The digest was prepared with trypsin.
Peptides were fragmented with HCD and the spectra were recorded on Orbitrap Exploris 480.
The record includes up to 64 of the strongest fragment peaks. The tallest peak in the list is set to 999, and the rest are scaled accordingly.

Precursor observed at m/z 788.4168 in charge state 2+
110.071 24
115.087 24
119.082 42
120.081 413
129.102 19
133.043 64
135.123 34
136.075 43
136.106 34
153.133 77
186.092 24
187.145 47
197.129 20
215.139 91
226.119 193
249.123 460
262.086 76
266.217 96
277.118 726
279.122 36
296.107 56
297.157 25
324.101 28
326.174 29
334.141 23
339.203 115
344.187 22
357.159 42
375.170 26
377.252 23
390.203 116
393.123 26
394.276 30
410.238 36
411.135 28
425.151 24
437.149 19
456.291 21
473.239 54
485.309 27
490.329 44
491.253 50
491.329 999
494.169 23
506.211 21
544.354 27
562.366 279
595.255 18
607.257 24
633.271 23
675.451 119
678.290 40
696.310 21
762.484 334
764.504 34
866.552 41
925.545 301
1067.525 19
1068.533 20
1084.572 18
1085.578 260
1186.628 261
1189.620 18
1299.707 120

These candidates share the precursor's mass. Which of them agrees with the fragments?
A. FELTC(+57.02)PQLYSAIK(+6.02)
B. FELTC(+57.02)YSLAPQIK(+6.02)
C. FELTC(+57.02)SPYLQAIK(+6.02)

Choose B, FELTC(+57.02)YSLAPQIK(+6.02).

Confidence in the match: confident
Fragment assignments: 120.081: imm F, 133.043: imm C(cam), 135.123: y1-H2O, 136.075: imm Y, 136.106: y1-NH3, 153.133: y1, 187.145: int. LT-CO, 197.129: int. LT-H2O, 215.139: int. LT, 226.119: int. PQ, 249.123: a2, 262.086: int. TC(+57.02), 266.217: y2, 277.118: b2, 296.107: int. C(+57.02)Y-CO, 297.157: int. APQ, 324.101: int. C(+57.02)Y, 339.203: int. PQI, 357.159: int. LTC(+57.02)-H2O, 375.170: int. LTC(+57.02), 377.252: y3-NH3, 390.203: b3, 393.123: int. C(+57.02)YS-H2O, 394.276: y3, 410.238: int. LAPQ, 411.135: int. C(+57.02)YS, 425.151: int. TC(+57.02)Y, 473.239: b4-H2O, 491.253: b4, 491.329: y4, 562.366: y5, 633.271: b5-H2O, 675.451: y6, 762.484: y7, 925.545: y8, 1085.578: y9, 1186.628: y10, 1299.707: y11